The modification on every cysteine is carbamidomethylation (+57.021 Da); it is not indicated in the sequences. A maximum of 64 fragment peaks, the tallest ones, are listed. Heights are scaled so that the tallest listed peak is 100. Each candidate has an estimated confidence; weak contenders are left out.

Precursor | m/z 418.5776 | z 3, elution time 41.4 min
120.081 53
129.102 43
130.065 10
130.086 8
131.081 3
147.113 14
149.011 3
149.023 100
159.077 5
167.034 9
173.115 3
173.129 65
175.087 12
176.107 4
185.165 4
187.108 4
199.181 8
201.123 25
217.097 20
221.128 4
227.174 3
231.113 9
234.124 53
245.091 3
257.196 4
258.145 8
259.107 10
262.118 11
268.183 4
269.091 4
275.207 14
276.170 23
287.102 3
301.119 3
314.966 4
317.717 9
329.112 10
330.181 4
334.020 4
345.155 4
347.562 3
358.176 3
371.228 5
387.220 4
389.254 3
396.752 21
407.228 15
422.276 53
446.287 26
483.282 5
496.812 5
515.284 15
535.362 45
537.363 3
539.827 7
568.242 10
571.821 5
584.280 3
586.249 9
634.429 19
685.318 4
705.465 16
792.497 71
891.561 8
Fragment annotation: immonium F (120.08) | y1-H2O (129.10) | y1-NH3 (130.09) | internal SA-CO (131.08) | y1 (147.11) | internal SA (159.08) | internal TV-CO (173.13) | internal VS (187.11) | internal TV (201.12) | a2 (234.12) | b2-NH3 (245.09) | y2-H2O (257.20) | internal VSA (258.15) | b2 (262.12) | y4²⁺ (268.18) | y2 (275.21) | internal FK (276.17) | y5²⁺ (317.72) | b3-H2O (345.16) | internal SAVI (371.23) | internal IFK (389.25) | y7²⁺ (396.75) | y3 (422.28) | y8²⁺ (446.29) | y9²⁺ (496.81) | y4 (535.36) | y5 (634.43) | y6 (705.47) | y7 (792.50) | y8 (891.56)
What it could be:
- NFTVSAVIFKK | confident
Calculated mass: 1252.7180 Da; Protein match: Retinoblastoma-like protein 2 (RBL2, Q08999); Position in protein: 155-165; Organism: Homo sapiens; Precursor neutral mass: 1252.711 Da; Residues the ladder does not order: N1-F2

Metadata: The sample was taken from Homo sapiens. Proteins were subjected to digestion with trypsin. Method used for fragmentation: HCD.